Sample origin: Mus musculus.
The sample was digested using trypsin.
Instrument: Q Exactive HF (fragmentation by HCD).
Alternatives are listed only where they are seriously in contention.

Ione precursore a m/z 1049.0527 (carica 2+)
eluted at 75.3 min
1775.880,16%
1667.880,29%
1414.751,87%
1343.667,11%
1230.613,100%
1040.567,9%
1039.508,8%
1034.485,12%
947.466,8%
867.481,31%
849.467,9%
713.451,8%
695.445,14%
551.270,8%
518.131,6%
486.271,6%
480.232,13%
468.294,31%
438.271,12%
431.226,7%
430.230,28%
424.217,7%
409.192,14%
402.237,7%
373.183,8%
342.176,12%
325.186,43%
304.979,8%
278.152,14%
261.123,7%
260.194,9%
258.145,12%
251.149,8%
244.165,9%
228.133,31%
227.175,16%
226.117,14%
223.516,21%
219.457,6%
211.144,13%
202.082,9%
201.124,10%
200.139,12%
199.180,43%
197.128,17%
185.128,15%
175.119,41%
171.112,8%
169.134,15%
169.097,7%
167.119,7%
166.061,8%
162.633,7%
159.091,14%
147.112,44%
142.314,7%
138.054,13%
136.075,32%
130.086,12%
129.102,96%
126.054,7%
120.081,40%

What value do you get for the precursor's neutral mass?
Computed: 2096.091 Da. Method: (m/z − 1.00728) × 2.

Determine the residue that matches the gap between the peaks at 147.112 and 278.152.
A gap of 131.040 fits methionine (M), residue mass 131.040.

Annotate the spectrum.
129.102 y1-H2O, 130.086 y1-NH3, 147.112 y1, 258.145 b2, 261.123 y2-NH3, 278.152 y2, 325.186 internal-PVQ, 409.192 y3, 430.230 b4, 438.271 internal-PVQL, 480.232 y4, 551.270 y5, 849.467 b8-H2O, 867.481 b8, 947.466 y9, 1034.485 y10, 1230.613 y12, 1667.880 y16

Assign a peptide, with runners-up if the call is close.
1. KETAPVQLPVSGPELAAMMK | almost certain